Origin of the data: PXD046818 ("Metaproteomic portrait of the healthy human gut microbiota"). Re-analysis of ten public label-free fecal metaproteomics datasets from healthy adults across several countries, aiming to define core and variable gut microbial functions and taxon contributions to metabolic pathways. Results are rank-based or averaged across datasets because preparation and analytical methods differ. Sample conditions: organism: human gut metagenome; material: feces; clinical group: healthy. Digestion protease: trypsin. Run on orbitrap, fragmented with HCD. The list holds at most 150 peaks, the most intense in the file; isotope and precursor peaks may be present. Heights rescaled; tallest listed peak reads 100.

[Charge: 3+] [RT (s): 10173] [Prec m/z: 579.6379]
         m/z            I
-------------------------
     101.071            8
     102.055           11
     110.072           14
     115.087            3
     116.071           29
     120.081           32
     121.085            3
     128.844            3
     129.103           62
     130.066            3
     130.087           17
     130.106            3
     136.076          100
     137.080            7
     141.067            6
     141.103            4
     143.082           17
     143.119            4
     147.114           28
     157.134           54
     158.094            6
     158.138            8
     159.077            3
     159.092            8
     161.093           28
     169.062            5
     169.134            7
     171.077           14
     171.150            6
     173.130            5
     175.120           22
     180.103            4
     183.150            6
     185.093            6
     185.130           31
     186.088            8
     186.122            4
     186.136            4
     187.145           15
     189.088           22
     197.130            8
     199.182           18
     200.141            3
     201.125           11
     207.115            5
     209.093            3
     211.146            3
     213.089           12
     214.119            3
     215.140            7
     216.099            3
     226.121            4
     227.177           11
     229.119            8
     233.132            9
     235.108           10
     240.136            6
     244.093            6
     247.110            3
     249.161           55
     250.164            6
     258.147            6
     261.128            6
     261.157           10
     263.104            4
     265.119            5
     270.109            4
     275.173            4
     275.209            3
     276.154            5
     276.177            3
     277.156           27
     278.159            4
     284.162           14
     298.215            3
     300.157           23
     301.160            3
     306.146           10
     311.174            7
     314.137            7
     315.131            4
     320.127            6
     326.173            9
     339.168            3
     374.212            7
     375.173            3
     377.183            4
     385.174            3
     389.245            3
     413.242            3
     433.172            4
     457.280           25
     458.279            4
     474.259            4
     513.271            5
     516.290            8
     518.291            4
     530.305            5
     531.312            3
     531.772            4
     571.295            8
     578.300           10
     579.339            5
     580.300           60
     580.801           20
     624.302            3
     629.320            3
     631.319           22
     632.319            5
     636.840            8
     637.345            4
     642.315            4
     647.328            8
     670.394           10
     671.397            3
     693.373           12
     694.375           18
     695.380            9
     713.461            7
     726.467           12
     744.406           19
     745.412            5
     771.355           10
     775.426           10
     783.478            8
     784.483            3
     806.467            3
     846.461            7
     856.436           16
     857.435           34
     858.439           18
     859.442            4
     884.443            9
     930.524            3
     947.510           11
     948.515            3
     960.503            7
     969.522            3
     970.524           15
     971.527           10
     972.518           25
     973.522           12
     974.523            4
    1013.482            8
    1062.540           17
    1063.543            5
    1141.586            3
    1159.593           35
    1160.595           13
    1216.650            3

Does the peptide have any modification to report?
Modifications to report: none.

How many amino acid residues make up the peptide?
Length: 15 residues.

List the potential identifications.
STLYLPDTAKEELEK
Reliability: near certain, 99%

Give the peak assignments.
102.06 imm(E), 129.10 y_1-H2O, 130.09 y_1-NH3, 130.11 y_1-H2O M+1, 136.08 imm(Y), 137.08 imm(Y) M+1, 147.11 y_1, 161.09 a_2, 171.08 b_2-H2O, 189.09 b_2, 258.15 y_2-H2O, 276.15 y_2, 284.16 b_3-H2O, 314.14 internal PDT, 326.17 internal LPD, 374.21 internal YLP, 385.17 internal PDTA, 389.25 y_3, 474.26 y_8++, 513.27 internal PDTAK, 531.77 y_9++, 571.30 y_10-H2O++, 629.32 y_5-H2O, 636.84 y_11++, 637.35 y_11++ M+1, 642.32 internal PDTAKE, 647.33 y_5, 775.43 y_6, 846.46 y_7, 947.51 y_8, 948.52 y_8 M+1, 1062.54 y_9, 1063.54 y_9 M+1, 1141.59 y_10-H2O, 1159.59 y_10, 1160.60 y_10 M+1
Probable second peptide in the scan: AIDLLDQAAAR (2+, m/z 578.82): 175.12 y_1, 185.13 b_2, 300.16 b_3, 413.24 b_4, 516.29 y_5, 631.32 y_6, 744.41 y_7, 972.52 y_9